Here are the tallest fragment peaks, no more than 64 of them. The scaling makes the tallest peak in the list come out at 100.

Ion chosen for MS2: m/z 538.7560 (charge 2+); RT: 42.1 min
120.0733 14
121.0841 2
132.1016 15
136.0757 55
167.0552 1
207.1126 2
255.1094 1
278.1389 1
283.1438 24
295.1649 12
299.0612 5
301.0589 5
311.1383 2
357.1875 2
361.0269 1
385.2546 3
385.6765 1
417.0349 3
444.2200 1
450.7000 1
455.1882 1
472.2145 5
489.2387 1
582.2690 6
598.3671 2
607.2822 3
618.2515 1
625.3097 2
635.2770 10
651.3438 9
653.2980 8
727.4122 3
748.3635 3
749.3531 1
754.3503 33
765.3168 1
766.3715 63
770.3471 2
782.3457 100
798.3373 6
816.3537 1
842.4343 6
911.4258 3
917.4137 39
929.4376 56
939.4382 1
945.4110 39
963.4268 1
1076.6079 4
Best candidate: FYDRAEYL [almost certain]
Modifications: none
Molecular formula: C51H69N11O15
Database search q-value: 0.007
Order taken from the database: none
Peak assignments: 782.3457 (b6), 766.3715 (y6), 929.4376 (y7), 136.0757 (imm Y), 917.4137 (a7), 945.4110 (b7), 754.3503 (a6), 283.1438 (a2), 132.1016 (y1), 295.1649 (y2), 651.3438 (y5), 653.2980 (b5), 582.2690 (b4), 472.2145 (int DRAE), 911.4258 (y7-H2O), 748.3635 (y6-H2O), 625.3097 (a5), 311.1383 (b2), 357.1875 (int RAE), 765.3168 (b6-NH3)

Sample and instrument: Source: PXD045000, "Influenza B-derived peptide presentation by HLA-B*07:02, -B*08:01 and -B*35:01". Source species: Homo sapiens. The sample: strain: C1R.B*07:02; material: B-lymphoblastoid cells; genotype: transfected with HLA-B*07:02; treatment: uninfected; extract: HLA class I peptides immunopurified with W6/32 antibody; fraction: pool 7. No enzymatic digestion preceded the measurement of these peptides. The mass spectrometer was Q Exactive.